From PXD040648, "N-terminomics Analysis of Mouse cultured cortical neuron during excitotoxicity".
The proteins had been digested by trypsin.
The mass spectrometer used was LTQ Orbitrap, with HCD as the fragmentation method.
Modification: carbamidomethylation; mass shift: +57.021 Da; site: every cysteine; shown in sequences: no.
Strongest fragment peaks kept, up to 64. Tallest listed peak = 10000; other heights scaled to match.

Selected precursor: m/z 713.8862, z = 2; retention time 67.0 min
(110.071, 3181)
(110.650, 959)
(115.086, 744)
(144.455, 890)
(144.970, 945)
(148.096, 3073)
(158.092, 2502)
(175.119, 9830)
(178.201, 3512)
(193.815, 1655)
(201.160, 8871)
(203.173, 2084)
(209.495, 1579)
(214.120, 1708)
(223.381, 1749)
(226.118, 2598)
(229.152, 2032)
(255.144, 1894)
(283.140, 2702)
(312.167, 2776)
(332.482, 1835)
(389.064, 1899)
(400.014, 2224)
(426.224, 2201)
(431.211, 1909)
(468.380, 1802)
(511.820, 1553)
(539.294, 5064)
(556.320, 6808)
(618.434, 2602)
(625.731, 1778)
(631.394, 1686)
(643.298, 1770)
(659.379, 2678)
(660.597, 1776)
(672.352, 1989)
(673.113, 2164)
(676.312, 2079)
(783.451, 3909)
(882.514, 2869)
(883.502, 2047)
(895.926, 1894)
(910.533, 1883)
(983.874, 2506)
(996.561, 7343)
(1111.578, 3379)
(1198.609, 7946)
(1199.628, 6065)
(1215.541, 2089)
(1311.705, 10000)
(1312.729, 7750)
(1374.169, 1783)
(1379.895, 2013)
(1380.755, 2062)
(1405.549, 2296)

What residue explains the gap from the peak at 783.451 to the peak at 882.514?
Here the gap is 99.063, a match for valine (V) with its residue mass of 99.068.

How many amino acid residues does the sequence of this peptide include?
The peptide is 13 residues long.

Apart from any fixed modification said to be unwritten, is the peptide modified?
Yes, the peptide is modified: dimethylation on the N-terminus.

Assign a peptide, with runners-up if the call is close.
[Dimethyl]-SLSDNVNLPQGVR (probable)

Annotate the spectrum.
158.092 [y_1-NH3] | 175.119 [y_1] | 201.160 [a_2] | 214.120 [NV internal] | 226.118 [PQ internal] | 229.152 [b_2] | 283.140 [PQG internal] | 431.211 [b_4] | 539.294 [y_5-NH3] | 556.320 [y_5] | 783.451 [y_7] | 882.514 [y_8] | 996.561 [y_9] | 1111.578 [y_10] | 1198.609 [y_11] | 1311.705 [y_12]

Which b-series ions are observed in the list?
b2 and b4.

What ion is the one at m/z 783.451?
The peak at m/z 783.451 is y_7: the last 7 residues (NLPQGVR), charge 1+.

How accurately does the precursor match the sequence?
That is an error of +0.2 ppm, since the calculated m/z is 713.8861.